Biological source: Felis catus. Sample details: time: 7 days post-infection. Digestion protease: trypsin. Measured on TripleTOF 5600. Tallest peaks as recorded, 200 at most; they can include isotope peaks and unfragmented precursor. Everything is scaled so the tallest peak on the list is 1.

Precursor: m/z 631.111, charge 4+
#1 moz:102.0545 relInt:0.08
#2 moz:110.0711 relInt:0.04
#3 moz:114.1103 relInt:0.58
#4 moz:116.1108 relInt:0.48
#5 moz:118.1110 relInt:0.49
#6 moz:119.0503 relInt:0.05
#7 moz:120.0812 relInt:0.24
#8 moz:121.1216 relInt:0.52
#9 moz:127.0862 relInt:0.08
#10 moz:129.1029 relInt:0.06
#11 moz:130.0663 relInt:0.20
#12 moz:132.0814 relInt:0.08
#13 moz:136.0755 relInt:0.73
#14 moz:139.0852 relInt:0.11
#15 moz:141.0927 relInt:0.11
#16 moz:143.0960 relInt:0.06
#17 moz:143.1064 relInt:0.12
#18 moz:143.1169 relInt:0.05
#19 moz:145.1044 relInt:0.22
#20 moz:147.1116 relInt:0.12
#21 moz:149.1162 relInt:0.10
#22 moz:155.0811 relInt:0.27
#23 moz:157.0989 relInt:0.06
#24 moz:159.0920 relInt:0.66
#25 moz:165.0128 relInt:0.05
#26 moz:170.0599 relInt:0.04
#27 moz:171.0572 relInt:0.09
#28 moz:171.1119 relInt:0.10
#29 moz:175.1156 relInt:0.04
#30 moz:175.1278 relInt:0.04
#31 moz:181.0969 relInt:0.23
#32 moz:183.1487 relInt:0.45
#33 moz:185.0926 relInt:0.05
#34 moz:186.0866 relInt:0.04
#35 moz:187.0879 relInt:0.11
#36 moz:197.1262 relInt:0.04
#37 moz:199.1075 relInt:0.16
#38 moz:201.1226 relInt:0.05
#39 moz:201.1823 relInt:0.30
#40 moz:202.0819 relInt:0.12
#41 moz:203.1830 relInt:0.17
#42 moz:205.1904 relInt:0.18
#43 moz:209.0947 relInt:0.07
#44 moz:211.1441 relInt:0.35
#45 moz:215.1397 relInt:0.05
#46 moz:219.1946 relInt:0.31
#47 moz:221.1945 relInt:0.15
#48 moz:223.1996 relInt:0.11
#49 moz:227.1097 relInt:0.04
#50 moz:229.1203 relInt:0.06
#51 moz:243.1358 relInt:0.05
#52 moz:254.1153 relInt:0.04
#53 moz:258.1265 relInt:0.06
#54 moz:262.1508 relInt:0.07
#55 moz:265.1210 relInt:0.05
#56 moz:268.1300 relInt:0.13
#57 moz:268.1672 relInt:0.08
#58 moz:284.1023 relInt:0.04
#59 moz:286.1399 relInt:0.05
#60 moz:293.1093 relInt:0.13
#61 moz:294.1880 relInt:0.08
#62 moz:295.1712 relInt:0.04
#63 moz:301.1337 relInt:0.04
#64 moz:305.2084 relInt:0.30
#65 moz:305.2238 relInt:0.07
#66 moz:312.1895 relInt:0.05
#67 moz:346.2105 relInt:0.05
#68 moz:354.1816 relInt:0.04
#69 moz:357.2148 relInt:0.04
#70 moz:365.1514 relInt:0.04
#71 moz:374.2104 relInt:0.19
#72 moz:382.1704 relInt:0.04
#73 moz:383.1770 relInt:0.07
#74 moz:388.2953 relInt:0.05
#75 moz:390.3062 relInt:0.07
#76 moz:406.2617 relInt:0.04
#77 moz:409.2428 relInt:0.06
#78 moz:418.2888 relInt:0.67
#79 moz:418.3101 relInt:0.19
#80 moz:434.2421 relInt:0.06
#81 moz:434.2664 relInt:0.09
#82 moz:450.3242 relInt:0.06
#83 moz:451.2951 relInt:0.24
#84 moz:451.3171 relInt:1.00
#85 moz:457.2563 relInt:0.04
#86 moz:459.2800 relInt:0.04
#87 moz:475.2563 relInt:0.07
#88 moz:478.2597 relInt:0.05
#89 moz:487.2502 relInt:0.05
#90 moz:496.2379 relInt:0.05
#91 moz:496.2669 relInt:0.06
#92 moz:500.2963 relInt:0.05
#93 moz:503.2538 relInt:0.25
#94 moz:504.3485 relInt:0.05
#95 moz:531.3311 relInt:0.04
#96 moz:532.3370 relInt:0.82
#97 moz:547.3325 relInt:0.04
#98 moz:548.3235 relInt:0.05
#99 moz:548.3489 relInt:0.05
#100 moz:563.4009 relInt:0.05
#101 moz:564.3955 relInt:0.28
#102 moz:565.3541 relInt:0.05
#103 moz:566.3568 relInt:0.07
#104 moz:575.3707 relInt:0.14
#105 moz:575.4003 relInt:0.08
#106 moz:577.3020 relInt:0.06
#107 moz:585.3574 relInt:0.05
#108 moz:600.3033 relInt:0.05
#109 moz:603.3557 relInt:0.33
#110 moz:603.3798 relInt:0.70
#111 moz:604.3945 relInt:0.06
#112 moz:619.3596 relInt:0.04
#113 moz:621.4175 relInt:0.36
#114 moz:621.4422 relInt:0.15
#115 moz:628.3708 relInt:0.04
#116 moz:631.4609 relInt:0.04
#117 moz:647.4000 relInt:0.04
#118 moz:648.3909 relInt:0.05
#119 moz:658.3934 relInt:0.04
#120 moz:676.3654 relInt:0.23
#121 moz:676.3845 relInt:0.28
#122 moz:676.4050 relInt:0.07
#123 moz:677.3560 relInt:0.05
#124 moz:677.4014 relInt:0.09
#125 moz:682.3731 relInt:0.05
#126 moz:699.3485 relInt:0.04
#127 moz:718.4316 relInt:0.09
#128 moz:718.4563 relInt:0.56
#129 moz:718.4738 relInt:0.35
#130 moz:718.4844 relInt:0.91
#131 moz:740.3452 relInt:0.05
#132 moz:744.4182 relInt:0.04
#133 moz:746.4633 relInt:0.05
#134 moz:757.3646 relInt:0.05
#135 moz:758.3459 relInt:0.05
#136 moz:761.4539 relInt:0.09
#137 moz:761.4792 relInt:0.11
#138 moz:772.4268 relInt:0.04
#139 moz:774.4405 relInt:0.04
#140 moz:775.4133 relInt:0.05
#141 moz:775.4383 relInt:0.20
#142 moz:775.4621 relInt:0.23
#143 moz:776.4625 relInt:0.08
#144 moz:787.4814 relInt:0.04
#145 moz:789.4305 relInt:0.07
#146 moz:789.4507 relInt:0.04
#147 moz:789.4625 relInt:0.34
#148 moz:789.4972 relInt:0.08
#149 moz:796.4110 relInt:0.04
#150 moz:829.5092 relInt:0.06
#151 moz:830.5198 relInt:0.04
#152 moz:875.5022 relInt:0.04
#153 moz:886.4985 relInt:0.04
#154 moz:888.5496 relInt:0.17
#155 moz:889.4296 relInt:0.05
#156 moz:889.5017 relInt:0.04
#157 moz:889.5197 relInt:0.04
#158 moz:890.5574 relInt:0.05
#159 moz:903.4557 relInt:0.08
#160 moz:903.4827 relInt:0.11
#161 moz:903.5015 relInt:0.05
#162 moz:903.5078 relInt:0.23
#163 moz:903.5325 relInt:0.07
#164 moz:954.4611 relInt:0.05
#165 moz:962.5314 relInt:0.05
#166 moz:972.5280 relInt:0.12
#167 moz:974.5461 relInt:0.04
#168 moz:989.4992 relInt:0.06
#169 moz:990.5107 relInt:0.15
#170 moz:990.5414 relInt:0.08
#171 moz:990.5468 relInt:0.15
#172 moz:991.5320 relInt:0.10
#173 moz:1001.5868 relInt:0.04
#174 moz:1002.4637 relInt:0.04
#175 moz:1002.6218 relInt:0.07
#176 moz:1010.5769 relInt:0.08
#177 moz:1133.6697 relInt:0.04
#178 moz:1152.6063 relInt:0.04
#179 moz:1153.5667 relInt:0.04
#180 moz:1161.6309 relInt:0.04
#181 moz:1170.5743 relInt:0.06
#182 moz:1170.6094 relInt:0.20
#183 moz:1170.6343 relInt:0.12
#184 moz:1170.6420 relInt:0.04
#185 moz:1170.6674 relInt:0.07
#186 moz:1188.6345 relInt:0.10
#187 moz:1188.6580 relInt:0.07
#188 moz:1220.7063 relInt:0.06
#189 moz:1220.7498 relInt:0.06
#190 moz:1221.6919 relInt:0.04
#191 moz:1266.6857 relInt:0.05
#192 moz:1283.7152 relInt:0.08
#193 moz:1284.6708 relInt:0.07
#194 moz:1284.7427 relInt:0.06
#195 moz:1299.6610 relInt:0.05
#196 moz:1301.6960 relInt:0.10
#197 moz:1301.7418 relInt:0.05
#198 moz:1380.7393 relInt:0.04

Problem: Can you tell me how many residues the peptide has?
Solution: 17 amino acid residues.

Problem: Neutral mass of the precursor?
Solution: Subtract 1.00728 from the m/z and multiply the result by 4: 2520.415 Da.

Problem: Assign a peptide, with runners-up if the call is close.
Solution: (itraq8)-INAWNSPTLPIYEPGLK(itraq8) [very strong]

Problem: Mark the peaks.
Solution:
m/z 102.05: imm E
m/z 114.11: tag reporter
m/z 116.11: tag reporter
m/z 118.11: tag reporter
m/z 121.12: tag reporter
m/z 136.08: imm Y
m/z 159.09: imm W
m/z 268.13: int(SPT-18)
m/z 286.14: int(SPT)
m/z 312.19: int(PTL)
m/z 390.31: a1
m/z 409.24: int(PTLP)
m/z 418.29: b1
m/z 451.32: y1
m/z 504.35: a2
m/z 532.34: b2
m/z 564.40: y2
m/z 575.37: a3
m/z 585.36: b3-18
m/z 600.30: int(PIYEP)
m/z 603.38: b3
m/z 604.39: y3-17
m/z 621.42: y3
m/z 658.39: y9-18^2
m/z 718.47: y4
m/z 761.45: a4
m/z 772.43: b4-17
m/z 789.46: b4
m/z 829.51: y5-18
m/z 830.52: y5-18 iso1
m/z 875.50: a5
m/z 903.51: b5
m/z 962.53: a6
m/z 972.53: b6-18
m/z 990.54: b6
m/z 1010.58: y6
m/z 1170.61: b8-18
m/z 1188.63: b8
m/z 1220.71: y8
m/z 1283.72: b9-18
m/z 1284.67: b9-17
m/z 1301.70: b9
m/z 1380.74: b10-18

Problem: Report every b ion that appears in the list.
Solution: b1, b2, b3, b4, b5, b6, b8 and b9.

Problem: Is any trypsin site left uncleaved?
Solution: Missed sites: 0.